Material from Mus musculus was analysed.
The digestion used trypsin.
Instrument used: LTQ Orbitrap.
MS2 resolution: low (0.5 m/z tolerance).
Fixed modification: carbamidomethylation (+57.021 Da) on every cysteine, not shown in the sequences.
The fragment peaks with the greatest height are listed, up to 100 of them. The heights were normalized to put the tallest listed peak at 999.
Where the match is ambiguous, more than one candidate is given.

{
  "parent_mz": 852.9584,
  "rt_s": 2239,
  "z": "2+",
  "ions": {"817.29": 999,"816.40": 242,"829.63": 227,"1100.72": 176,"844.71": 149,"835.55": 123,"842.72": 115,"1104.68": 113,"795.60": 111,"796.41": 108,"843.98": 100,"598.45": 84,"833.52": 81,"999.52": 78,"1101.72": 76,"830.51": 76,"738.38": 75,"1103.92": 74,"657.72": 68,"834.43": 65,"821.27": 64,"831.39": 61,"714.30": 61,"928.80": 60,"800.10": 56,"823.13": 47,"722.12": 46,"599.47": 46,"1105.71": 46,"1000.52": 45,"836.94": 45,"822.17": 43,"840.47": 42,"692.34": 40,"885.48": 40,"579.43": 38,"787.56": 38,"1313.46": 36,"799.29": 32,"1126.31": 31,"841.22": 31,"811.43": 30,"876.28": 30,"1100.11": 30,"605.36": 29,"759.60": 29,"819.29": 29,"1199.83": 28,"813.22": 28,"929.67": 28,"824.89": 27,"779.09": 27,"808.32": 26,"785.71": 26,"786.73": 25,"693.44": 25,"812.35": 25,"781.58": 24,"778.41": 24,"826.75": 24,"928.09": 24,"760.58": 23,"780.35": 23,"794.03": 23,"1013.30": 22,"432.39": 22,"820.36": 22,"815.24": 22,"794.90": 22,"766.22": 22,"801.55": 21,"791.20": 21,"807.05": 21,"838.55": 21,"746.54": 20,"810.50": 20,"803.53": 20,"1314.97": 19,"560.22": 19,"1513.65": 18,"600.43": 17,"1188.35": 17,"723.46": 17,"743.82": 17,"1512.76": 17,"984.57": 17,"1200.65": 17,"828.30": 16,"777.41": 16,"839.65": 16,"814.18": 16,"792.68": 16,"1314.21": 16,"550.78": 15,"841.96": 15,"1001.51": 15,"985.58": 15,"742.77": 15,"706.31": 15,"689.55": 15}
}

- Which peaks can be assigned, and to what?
  y3 +KER (432.39) | y4 +F (579.43) | y6 +HL (829.63) | y9 +TAV (1100.72) | y10 +V (1199.83) | y13^2 +YLN (795.60) | b5 (605.36) | b7-H2O (759.60) | p-H2O^2 (843.98) | y6 iso1 (830.51) | y9 iso1 (1101.72) | y10 iso1 (1200.65)

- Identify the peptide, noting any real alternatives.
  DYLNVTAVHLFKER - 0.99